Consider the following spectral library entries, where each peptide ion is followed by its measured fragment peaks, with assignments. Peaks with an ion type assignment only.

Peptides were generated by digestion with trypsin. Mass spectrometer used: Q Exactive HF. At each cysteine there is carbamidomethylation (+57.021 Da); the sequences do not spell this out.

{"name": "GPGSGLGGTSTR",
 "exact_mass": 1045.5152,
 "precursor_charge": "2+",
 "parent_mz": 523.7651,
 "mz_array": [86.097, 127.087, 143.118, 155.082, 158.092, 171.112, 175.119, 212.103, 224.101, 242.113, 259.139, 271.141, 276.167, 281.124, 299.135, 338.144, 356.154, 451.225, 486.247, 495.251, 514.759, 515.265, 521.267, 578.289, 691.376, 748.394, 835.422, 874.442, 875.423, 892.447],
 "intensity_array": [24, 100, 12, 75, 3, 3, 20, 29, 4, 4, 3, 15, 4, 18, 15, 8, 8, 9, 4, 14, 3, 3, 17, 95, 27, 62, 33, 9, 4, 59],
 "annotation": ["L/I immonium", "a2+", "GL-CO internal", "b2+", "y1-NH3+", "GL internal", "y1+", "b3+", "PGS-H2O internal", "PGS internal", "y2-NH3+", "a4+", "y2+", "b4-H2O+", "b4+", "b5-H2O+", "b5+", "b6-H2O+", "y11-H2O++", "y11++", "p-H2O++", "p-H2O++ isotope", "y5+", "y6+", "y7+", "y8+", "y9+", "y10-H2O+", "y10-NH3+", "y10+"]}
Estimated probability: 0.99

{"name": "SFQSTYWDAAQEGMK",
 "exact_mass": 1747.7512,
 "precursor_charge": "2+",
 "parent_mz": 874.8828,
 "mz_array": [129.102, 130.087, 136.076, 147.113, 159.091, 188.103, 198.087, 207.113, 216.098, 235.107, 258.108, 276.132, 278.152, 302.113, 335.175, 345.156, 363.164, 373.151, 432.184, 446.206, 450.197, 464.218, 465.176, 533.232, 574.263, 575.246, 592.277, 663.311, 734.349, 748.825, 849.374, 1018.430, 1035.454, 1198.527, 1299.551, 1386.601],
 "intensity_array": [18, 5, 35, 15, 10, 3, 14, 100, 11, 35, 11, 12, 4, 3, 36, 11, 21, 5, 4, 5, 3, 27, 3, 5, 6, 19, 19, 31, 47, 5, 45, 5, 60, 29, 17, 19],
 "annotation": ["y1-H2O+", "y1-NH3+", "Y immonium", "y1+", "W immonium", "QS-CO internal", "QS-H2O internal", "a2+", "QS internal", "b2+", "QE internal", "FQ internal", "y2+", "WD internal", "y3+", "b3-H2O+", "b3+", "WDA internal", "b4-H2O+", "y4-H2O+", "b4+", "y4+", "YWD internal", "b5-H2O+", "y5-H2O+", "y5-NH3+", "y5+", "y6+", "y7+", "y13-H2O++", "y8+", "y9-NH3+", "y9+", "y10+", "y11+", "y12+"]}
Estimated probability: 0.99

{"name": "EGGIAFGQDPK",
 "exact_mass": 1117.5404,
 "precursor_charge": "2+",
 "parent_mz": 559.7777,
 "mz_array": [84.045, 84.081, 86.097, 101.071, 102.055, 120.081, 129.102, 130.086, 143.118, 147.113, 157.132, 159.076, 169.061, 171.112, 185.128, 186.088, 187.070, 191.117, 216.098, 219.113, 226.082, 226.154, 228.134, 244.092, 244.165, 299.172, 301.113, 333.155, 339.165, 341.183, 359.193, 410.201, 448.181, 544.272, 691.341, 762.376, 875.460],
 "intensity_array": [11, 12, 95, 5, 8, 14, 24, 9, 34, 18, 2, 5, 16, 5, 2, 2, 6, 6, 2, 6, 5, 16, 5, 22, 100, 2, 11, 2, 20, 3, 11, 9, 6, 24, 25, 30, 2],
 "annotation": ["E-H2O immonium", "K-NH3 immonium", "L/I immonium", "Q immonium", "a1+", "F immonium", "y1-H2O+", "y1-NH3+", "GI-CO internal", "y1+", "IA-CO internal", "a2+", "b2-H2O+", "GI internal", "IA internal", "GQ internal", "b2+", "AF-CO internal", "a3+", "AF internal", "b3-H2O+", "y2-H2O+", "GGI internal", "b3+", "y2+", "GGIA internal", "GQD internal", "FGQ internal", "b4-H2O+", "y3-H2O+", "y3+", "b5-H2O+", "FGQD internal", "y5+", "y6+", "y7+", "y8+"]}
Estimated probability: 0.99

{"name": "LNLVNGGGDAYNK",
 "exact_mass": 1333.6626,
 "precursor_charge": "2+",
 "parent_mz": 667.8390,
 "mz_array": [129.103, 130.086, 136.075, 147.112, 185.165, 200.139, 211.107, 213.159, 228.134, 244.129, 261.155, 287.098, 323.209, 327.201, 341.218, 424.218, 495.251, 724.321, 781.343, 878.364, 895.389, 977.433, 994.454, 1107.541],
 "intensity_array": [13, 5, 11, 9, 8, 17, 11, 2, 100, 4, 12, 2, 2, 3, 31, 10, 11, 5, 16, 8, 24, 2, 12, 4],
 "annotation": ["y1-H2O+", "y1-NH3+", "Y immonium", "y1+", "LV-CO internal", "a2+", "b2-NH3+", "LV internal", "b2+", "y2-NH3+", "y2+", "GGGD internal", "b3-H2O+", "NLV internal", "b3+", "y3+", "y4+", "y7+", "y8+", "y9-NH3+", "y9+", "y10-NH3+", "y10+", "y11+"]}
Estimated probability: 0.99

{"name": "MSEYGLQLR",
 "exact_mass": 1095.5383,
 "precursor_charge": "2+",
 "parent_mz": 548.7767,
 "mz_array": [84.045, 86.097, 101.071, 102.055, 104.053, 136.076, 158.091, 171.113, 175.119, 189.087, 191.085, 199.071, 201.069, 217.081, 219.079, 242.150, 271.175, 288.202, 299.169, 330.110, 348.121, 399.233, 416.263, 529.345, 569.345, 586.366, 732.403, 749.429, 860.459, 878.475, 965.499],
 "intensity_array": [10, 67, 8, 22, 100, 39, 7, 3, 36, 9, 42, 7, 32, 12, 21, 3, 4, 15, 10, 30, 9, 7, 18, 14, 7, 74, 4, 62, 4, 33, 44],
 "annotation": ["E-H2O immonium", "L/I immonium", "Q immonium", "E immonium", "M immonium", "Y immonium", "y1-NH3+", "GL internal", "y1+", "SE-CO internal", "a2+", "SE-H2O internal", "b2-H2O+", "SE internal", "b2+", "LQ internal", "y2-NH3+", "y2+", "GLQ internal", "b3-H2O+", "b3+", "y3-NH3+", "y3+", "y4+", "y5-NH3+", "y5+", "y6-NH3+", "y6+", "y7-H2O+", "y7+", "y8+"]}
Estimated probability: 0.99

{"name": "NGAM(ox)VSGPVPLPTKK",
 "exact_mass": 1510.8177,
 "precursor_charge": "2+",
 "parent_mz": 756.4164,
 "mz_array": [129.102, 147.112, 243.108, 276.101, 327.201, 390.143, 473.307, 683.443, 724.417, 936.588, 1023.610],
 "intensity_array": [81, 46, 53, 15, 25, 67, 94, 100, 17, 46, 85],
 "annotation": ["y1-H2O+", "y1+", "b3+", "GAM(ox) internal", "PTK internal", "b4+", "y4+", "y6+", "p-CH4SO++", "y9+", "y10+"]}
Estimated probability: 0.99